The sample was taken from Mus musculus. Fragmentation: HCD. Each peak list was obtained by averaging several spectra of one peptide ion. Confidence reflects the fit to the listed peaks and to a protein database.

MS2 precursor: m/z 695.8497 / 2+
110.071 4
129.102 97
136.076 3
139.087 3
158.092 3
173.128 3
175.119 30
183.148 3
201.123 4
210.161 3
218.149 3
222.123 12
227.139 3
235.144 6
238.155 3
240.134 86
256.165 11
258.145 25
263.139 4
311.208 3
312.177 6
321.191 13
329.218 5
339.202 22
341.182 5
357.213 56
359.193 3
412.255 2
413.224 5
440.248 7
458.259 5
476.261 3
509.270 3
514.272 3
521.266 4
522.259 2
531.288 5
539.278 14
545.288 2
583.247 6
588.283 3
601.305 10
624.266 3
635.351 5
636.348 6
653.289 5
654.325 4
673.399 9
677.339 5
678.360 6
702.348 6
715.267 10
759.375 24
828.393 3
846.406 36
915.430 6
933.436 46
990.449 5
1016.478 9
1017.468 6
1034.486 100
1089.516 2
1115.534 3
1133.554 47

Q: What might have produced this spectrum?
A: EKVTSSGTSTTHR
Probability: 0.99
Lower-ranked matches: nothing close

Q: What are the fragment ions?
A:
ion	m/z
y1 +R	175.119
y2 +H	312.177
y3 +T	413.224
y4 +T	514.272
y5 +S	601.305
y6 +T	702.348
y7 +G	759.375
y8 +S	846.406
y9 +S	933.436
y10 +T	1034.486
y11 +V	1133.554
b2 +EK	258.145
b3 +V	357.213
b4 +T	458.259
b5 +S	545.288
y1-NH3	158.092
y8-H2O	828.393
y9-H2O	915.430
y10-H2O	1016.478
y11-H2O	1115.534
b2-H2O	240.134
b3-H2O	339.202
b4-H2O	440.248
a3	329.218
internal VT-CO	173.128
internal VT	201.123
Imm-H	110.071
y10-H2O isotope	1017.468

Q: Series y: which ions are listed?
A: y1, y2, y3, y4, y5, y6, y7, y8, y9, y10 and y11.

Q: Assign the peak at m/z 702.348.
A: It is y6 at m/z 702.348: the last 6 residues (TSTTHR), charge 1+.

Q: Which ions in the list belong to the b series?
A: b2, b3, b4 and b5.